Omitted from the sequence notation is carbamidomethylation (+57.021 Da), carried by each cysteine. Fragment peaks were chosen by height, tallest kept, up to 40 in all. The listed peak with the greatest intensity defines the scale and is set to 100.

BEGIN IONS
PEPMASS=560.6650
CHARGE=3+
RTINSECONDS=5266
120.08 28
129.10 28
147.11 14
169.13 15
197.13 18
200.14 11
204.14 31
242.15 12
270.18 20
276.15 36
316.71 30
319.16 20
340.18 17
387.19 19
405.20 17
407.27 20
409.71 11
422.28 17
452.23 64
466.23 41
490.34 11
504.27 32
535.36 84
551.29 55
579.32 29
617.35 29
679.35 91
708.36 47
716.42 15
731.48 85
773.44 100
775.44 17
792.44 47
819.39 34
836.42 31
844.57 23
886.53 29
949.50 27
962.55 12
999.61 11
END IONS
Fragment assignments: y1 147.11 | y2 204.14 | y3 319.16 | y4 466.23 | y5 579.32 | y6 708.36 | y7 836.42 | y8 949.50 | b4 422.28 | b5 535.36 | b6^2+ 316.71 | b7 731.48 | b8 844.57 | y1-H2O 129.10 | y7-NH3 819.39 | y7-H2O^2+ 409.71 | internal PV-CO 169.13 | internal PV 197.13 | internal LQ 242.15 | internal PPVI 407.27 | immonium F 120.08
Best hit: KPPVIPVLQEIFDGK - 99%
Molecular formula: C80H130N18O21
Mass error: +4.4 ppm
Intensity explained: 50%
Cleavages seen: 11 of 14
Taxon: Homo sapiens
Order not fixed by the main ion series: K1-V4

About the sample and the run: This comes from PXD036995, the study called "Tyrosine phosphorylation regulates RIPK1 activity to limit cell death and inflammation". Sampled organism(s): Homo sapiens. Conditions of this sample: strain: HEK293T; material: cells; genotype: overexpression of Flag-tagged human RIPK1; treatment: anti-Flag pull-down of Flag-RIPK1; extract: anti-Flag immunoprecipitate, in-gel tryptic digest. The digest was prepared with trypsin. Note that the data were acquired on Orbitrap Fusion with HCD fragmentation.